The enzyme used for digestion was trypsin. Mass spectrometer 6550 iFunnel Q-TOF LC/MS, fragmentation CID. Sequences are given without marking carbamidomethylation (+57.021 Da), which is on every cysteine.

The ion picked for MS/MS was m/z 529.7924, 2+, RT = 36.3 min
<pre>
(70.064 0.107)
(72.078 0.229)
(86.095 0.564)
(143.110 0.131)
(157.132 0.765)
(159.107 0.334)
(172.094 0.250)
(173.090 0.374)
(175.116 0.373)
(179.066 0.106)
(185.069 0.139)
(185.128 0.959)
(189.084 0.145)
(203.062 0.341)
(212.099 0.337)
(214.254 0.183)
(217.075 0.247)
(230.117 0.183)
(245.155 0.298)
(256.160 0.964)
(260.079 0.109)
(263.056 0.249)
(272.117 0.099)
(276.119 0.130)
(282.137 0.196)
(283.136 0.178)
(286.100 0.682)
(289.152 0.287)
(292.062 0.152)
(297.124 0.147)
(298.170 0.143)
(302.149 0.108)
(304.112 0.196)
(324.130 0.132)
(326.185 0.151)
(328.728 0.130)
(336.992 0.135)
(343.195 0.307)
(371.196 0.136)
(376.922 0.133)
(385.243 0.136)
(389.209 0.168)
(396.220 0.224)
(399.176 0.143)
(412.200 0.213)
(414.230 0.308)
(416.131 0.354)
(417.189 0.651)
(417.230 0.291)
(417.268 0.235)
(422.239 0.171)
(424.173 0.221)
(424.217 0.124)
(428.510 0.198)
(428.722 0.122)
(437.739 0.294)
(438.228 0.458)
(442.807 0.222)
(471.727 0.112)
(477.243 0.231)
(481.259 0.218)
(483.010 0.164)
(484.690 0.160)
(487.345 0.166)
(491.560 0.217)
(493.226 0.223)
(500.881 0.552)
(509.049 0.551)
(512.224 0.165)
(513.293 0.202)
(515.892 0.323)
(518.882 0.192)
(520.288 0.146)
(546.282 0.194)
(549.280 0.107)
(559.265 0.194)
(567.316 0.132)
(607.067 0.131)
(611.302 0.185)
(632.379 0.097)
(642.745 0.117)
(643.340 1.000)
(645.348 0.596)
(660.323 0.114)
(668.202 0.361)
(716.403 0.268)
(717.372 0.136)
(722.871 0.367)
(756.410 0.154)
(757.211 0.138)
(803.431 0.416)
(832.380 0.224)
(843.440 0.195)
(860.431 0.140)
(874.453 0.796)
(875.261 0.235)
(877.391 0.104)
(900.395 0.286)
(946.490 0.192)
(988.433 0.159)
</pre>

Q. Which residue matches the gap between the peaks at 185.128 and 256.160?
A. With a residue mass of 71.037, alanine (A) matches the gap of 71.032.

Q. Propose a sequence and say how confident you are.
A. LAASAVEIER
Conf.: 0.90

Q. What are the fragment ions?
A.
72.078 immonium V
86.095 immonium L/I
157.132 a(2)+
175.116 y(1)+
185.128 b(2)+
256.160 b(3)+
343.195 b(4)+
396.220 b(5)-H2O+
414.230 b(5)+
428.722 y(8)-H2O++
437.739 y(8)++
513.293 b(6)+
546.282 y(4)+
645.348 y(5)+
716.403 y(6)+
803.431 y(7)+
874.453 y(8)+

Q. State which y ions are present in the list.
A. y1, y4, y5, y6, y7 and y8.

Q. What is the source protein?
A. Peptidyl-prolyl cis-trans isomerase (L484_021127, W9RC57, Morus notabilis), residues 209 to 218.